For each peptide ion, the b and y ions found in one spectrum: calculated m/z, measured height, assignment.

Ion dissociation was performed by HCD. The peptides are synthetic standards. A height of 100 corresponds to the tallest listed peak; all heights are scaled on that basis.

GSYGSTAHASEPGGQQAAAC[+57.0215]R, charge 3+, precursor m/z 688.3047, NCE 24
145.061 3 b2
175.119 2 y1
308.124 1 b3
335.150 5 y2
338.663 6 y6 2+
365.146 3 b4
402.693 3 y7 2+
406.187 15 y3
431.203 2 y8 2+
477.224 32 y4
508.241 100 y10 2+
524.720 2 b11 2+
548.261 43 y5
572.762 2 y11 2+
573.247 3 b12 2+
601.757 3 b13 2+
630.268 5 b14 2+
676.320 32 y6
694.297 15 b15 2+
720.326 3 y14 2+
755.844 2 y15 2+
758.327 18 b16 2+
761.321 3 b8
793.845 13 b17 2+
804.378 5 y7
806.368 5 y16 2+
829.364 4 b18 2+
832.358 3 b9
849.884 8 y17 2+
861.400 4 y8
864.882 1 b19 2+
878.395 23 y18 2+
918.421 7 y9
919.390 5 b10
959.927 7 y19 2+
1015.474 11 y10
1048.433 49 b11
1202.507 5 b13
1259.529 6 b14
1387.587 5 b15

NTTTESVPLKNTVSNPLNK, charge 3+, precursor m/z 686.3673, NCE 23
131.081 5 y2 2+
147.113 2 y1
216.098 36 b2
471.293 5 y4
547.236 2 b5
557.814 5 y10 2+
585.336 2 y5
643.833 5 b12 2+
662.883 43 y12 2+
672.367 25 y6
712.417 7 y13 2+
755.933 18 y14 2+
771.436 11 y7
820.454 25 y15 2+
870.978 57 y16 2+
872.484 2 y8
921.502 100 y17 2+
972.026 2 y18 2+
986.527 5 y9
1324.758 5 y12

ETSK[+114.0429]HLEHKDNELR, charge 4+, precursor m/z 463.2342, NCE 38
175.119 25 y1
288.203 52 y2
387.709 13 y6 2+
417.246 12 y3
430.890 7 y10 3+
456.238 40 y7 2+
520.760 10 y8 2+
531.289 48 y4
540.613 3 y12 3+
574.296 4 y13 3+
577.302 18 y9 2+
645.831 33 y10 2+
646.315 100 y5
774.410 45 y6
911.469 16 y7
1040.512 12 y8
1153.596 7 y9

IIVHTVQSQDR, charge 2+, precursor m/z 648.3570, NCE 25
175.119 10 y1
227.175 36 b2
290.146 2 y2
326.244 7 b3
418.204 3 y3
463.303 21 b4
485.739 100 y8 2+
505.237 11 y4
535.273 89 y9 2+
564.350 12 b5
591.815 18 y10 2+
633.295 24 y5
663.419 6 b6
732.363 27 y6
791.477 5 b7
833.411 57 y7
970.470 37 y8
1069.538 27 y9
1121.595 6 b10

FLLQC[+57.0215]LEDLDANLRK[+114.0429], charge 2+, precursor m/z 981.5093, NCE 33
261.156 100 y1
374.244 19 b3
417.257 15 y2
502.302 9 b4
530.341 10 y3
644.384 19 y4
662.333 10 b5
715.421 71 y5
730.862 4 y11 2+
775.417 4 b6
794.891 3 y12 2+
830.448 70 y6
851.433 5 y13 2+
943.532 56 y7
1058.559 78 y8
1187.601 98 y9
1300.686 67 y10
1460.716 87 y11
1588.775 23 y12
1701.859 14 y13

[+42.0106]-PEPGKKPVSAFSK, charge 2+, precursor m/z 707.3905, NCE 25
147.113 3 y1
234.145 10 y2
269.113 7 b2
381.213 5 y3
452.250 2 y4
496.300 1 y9 2+
539.282 4 y5
573.338 100 y11 2+
634.338 1 b12 2+
679.377 5 b6
735.404 17 y7
863.499 8 y8
875.499 1 b8
991.594 1 y9
1033.568 2 b10
1048.615 3 y10
1145.668 13 y11
1180.636 3 b11
1274.710 2 y12

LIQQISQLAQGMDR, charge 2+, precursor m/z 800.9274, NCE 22
175.119 6 y1
227.175 9 b2
290.146 14 y2
355.234 26 b3
421.186 5 y3
478.208 46 y4
483.293 34 b4
596.377 51 b5
606.266 33 y5
623.814 3 y11 2+
677.304 53 y6
683.409 10 b6
687.843 71 y12 2+
744.385 4 y13 2+
790.388 31 y7
811.467 13 b7
918.446 17 y8
924.551 23 b8
995.588 17 b9
1005.478 100 y9
1118.562 24 y10
1123.647 13 b10
1180.668 2 b11
1246.621 22 y11
1311.709 4 b12
1374.679 6 y12
1426.736 1 b13

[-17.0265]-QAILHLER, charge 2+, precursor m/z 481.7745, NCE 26
175.119 20 y1
183.076 2 b2
277.656 67 y4 2+
296.160 16 b3
304.162 24 y2
334.198 59 y5 2+
390.740 16 y6 2+
409.245 4 b4
417.246 72 y3
426.259 2 y7 2+
546.303 33 b5
554.305 100 y4
659.388 8 b6
667.389 29 y5
780.473 2 y6
788.430 9 b7